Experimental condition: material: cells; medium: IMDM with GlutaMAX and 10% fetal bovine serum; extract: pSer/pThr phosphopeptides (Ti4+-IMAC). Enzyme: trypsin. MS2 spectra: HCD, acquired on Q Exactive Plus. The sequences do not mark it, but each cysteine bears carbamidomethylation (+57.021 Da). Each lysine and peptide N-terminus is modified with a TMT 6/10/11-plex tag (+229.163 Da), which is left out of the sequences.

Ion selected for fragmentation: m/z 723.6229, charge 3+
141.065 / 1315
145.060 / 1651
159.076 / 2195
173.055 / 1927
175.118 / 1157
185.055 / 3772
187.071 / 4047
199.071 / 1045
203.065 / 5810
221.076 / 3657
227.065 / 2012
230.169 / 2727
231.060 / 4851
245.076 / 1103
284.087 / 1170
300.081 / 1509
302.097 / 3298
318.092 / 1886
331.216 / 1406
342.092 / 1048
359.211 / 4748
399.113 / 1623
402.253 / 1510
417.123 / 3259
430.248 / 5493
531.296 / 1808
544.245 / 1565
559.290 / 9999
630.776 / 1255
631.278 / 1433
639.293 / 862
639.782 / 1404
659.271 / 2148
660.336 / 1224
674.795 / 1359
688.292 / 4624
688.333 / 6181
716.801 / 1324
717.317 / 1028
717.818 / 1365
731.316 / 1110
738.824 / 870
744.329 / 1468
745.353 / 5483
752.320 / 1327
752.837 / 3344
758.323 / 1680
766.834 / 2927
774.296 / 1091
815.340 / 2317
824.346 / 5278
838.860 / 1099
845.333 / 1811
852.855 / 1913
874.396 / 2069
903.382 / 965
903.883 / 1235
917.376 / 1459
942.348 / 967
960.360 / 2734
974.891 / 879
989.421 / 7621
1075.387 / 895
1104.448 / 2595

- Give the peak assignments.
  221.076 y2
359.211 b1
430.248 b2
559.290 b3
688.333 b4
745.353 b5
874.396 b6
989.421 b7
1104.448 b8
630.776 b9^2
688.292 b10^2
824.346 b13^2
852.855 b14^2
917.376 b15^2
974.891 b16^2
203.065 y2-H2O
318.092 y3-H2O
758.323 b12-H2O^2
815.340 b13-H2O^2
331.216 a1
402.253 a2
531.296 a3
660.336 a4
141.065 SA-H2O internal
159.076 SA internal
187.071 EG internal
227.065 ED-H2O internal
231.060 DD internal
245.076 ED internal
284.087 GED-H2O internal
302.097 GED internal
417.123 GEDD internal
230.169 tag ion
631.278 b9^2 iso1

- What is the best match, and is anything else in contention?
  EAEEGEDDRDSANGEDDS
Estimated probability: 99%
Competing matches: n/a

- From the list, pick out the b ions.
  b1, b2, b3, b4, b5, b6, b7, b8, b9, b10, b13, b14, b15 and b16.

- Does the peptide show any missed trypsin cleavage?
  Count: 1. Location: after R9.